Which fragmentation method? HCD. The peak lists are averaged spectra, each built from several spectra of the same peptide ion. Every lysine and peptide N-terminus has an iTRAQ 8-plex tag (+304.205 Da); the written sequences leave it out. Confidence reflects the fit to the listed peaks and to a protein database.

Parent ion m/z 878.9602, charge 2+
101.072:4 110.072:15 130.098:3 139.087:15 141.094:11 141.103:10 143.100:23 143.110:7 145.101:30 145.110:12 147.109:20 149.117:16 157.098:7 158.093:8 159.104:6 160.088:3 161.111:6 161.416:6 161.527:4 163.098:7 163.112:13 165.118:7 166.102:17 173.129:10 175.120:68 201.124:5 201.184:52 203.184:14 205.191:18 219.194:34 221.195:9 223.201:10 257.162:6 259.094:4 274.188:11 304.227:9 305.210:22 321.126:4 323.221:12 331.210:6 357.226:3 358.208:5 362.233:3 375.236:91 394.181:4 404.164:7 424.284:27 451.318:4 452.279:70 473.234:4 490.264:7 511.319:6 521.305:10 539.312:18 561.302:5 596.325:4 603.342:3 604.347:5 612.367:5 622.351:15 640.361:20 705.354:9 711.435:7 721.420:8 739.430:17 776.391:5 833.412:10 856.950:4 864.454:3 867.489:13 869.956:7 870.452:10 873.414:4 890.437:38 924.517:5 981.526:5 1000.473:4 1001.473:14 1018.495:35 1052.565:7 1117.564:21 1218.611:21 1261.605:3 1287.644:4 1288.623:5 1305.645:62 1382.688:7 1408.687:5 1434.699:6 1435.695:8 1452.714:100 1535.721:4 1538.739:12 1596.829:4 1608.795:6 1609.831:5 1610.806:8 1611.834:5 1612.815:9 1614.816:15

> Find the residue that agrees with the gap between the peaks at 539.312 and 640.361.
Gap of 101.049 observed, consistent with residue mass 101.048 for threonine (T).

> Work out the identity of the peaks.
mz,ion
175.120,y1
274.188,y2
375.236,y3
490.264,y4
561.302,y5
705.354,y7
776.391,y8
833.412,y9
890.437,y10
1018.495,y11
1117.564,y12
1218.611,y13
1305.645,y14
452.279,b1
539.312,b2
640.361,b3
739.430,b4
867.489,b5
924.517,b6
981.526,b7
1052.565,b8
1382.688,b12
158.093,y1-NH3
257.162,y2-NH3
357.226,y3-H2O
358.208,y3-NH3
473.234,y4-NH3
873.414,y10-NH3
1000.473,y11-H2O
1001.473,y11-NH3
1287.644,y14-H2O
1288.623,y14-NH3
521.305,b2-H2O
622.351,b3-H2O
721.420,b4-H2O
424.284,a1
511.319,a2
612.367,a3
711.435,a4
869.956,precursor-H2O 2+
870.452,precursor-NH3 2+
173.129,internal TV-CO
201.124,internal TV
101.072,Q immonium
305.210,whole tag

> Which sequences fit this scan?
1. FSTVQGGAGSADTVR [high]

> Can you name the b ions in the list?
b1, b2, b3, b4, b5, b6, b7, b8 and b12.

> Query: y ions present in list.
y1, y2, y3, y4, y5, y7, y8, y9, y10, y11, y12, y13 and y14.

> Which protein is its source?
Catalase HPII (katE, P21179), residues 166 to 180.

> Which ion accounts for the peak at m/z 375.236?
The annotation at m/z 375.236 is y3, which stands for the last 3 residues (TVR), charge 1+.